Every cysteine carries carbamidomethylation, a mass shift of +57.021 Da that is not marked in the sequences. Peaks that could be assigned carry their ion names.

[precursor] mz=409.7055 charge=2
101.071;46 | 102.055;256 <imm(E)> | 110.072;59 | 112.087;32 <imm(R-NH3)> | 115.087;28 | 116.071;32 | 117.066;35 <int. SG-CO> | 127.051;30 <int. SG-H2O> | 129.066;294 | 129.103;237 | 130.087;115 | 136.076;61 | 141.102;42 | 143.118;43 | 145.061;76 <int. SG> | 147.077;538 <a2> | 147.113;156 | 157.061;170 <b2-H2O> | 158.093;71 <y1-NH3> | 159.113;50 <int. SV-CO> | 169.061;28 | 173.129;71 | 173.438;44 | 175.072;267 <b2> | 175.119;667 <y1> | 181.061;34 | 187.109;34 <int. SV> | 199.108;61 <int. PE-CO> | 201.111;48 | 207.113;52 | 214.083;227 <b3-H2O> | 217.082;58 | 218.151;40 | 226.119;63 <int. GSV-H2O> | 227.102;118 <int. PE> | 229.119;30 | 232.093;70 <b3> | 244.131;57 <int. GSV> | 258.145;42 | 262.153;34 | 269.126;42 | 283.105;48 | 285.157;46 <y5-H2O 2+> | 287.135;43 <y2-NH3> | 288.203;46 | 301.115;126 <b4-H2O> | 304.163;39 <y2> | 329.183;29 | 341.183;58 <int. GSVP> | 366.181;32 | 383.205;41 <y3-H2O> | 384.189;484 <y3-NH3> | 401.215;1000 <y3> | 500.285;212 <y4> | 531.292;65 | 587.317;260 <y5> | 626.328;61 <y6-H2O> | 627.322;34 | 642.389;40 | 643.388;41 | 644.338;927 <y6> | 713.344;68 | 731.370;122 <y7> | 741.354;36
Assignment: SSGSVPER
Posterior probability: 99%
PTMs: none | Molecular formula: C32H55N11O14 | Error: +4.2 ppm | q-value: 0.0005 | Measured neutral mass: 817.396 Da | Termini: one end was not made by the enzyme | Residues whose order the peaks leave open: none

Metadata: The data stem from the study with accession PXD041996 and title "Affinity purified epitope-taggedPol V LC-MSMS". organism=Arabidopsis thaliana. The enzyme used for digestion was trypsin. Acquisition details: instrument Q Exactive, fragmentation HCD.